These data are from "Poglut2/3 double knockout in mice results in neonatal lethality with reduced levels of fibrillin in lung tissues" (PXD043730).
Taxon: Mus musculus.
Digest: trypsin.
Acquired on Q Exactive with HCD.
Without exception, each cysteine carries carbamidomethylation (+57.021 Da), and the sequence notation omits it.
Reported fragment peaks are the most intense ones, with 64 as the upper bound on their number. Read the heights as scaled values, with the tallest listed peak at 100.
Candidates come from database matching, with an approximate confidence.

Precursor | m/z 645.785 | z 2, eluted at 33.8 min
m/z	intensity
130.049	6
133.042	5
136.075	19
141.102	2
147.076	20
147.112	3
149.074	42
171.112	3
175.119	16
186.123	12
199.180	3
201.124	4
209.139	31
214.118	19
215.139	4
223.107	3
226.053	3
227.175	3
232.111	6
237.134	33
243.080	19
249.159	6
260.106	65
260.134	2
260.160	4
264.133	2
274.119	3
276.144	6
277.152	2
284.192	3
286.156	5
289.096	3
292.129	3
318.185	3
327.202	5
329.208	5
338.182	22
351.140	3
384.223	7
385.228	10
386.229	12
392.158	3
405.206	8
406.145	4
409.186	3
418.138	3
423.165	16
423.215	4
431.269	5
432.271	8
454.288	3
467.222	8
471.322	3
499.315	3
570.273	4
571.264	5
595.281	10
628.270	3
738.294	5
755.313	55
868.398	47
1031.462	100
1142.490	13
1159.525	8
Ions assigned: y1 175.119, y2 338.182, y3 467.222, y4 595.281, y5 755.313, y6 868.398, y7 1031.462, y8 1159.525, b2 260.106, b3 423.165, y5-NH3 738.294, y8-NH3 1142.490, b2-NH3 243.080, b3-NH3 406.145, a2 232.111, YL-CO internal 249.159, QY-CO internal 264.133, LC internal 274.119, YL internal 277.152, CQ internal 289.096, QY internal 292.129, CQE internal 418.138, C(cam) immonium 133.042, Y immonium 136.075
Match: MQYLCQEYR
Match probability: 99%
Elemental formula: C55H83N15O17S2
Theoretical neutral mass: 1289.5533 Da
Explained intensity: 59%
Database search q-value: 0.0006
Protein's organism: Mus musculus
Observed mass: 1289.555 Da
Residues the ladder does not order: none